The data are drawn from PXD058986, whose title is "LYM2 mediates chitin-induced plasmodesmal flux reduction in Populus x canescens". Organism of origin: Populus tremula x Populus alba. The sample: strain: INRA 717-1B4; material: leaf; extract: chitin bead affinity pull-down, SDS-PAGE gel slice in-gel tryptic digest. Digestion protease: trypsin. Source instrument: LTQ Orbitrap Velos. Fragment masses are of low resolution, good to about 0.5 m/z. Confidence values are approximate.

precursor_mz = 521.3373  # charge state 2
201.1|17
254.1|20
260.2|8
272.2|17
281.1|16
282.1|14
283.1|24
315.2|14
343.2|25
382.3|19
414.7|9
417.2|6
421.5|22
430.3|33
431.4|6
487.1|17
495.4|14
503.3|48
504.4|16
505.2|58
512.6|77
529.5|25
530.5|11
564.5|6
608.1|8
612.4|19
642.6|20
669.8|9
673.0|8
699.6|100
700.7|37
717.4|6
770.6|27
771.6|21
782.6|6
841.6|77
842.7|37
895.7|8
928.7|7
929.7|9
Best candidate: LSAAGIVGIIK (confident, 99%)
Chemical formula: C48H88N12O13
Calculated mass: 1040.6594 Da
Mass error: +0.6 ppm
Share of listed intensity explained: 70%
Cleavages seen: 9 of 10
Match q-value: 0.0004
Measured neutral mass: 1040.660 Da
Order not shown by the fragments: G8-I9
Ions assigned: b2 201.1, b3-H2O 254.1, y2 260.2, b3 272.2, a4 315.2, b4 343.2, b5-H2O 382.3, y9^2 421.5, y4 430.3, y4+i 431.4, b6-H2O 495.4, precursor-H2O^2 512.6, y5 529.5, y5+i 530.5, b7 612.4, y6 642.6, y7 699.6, y7+i 700.7, y8 770.6, b9 782.6, y9 841.6, y9+i 842.7, b10 895.7, y10 928.7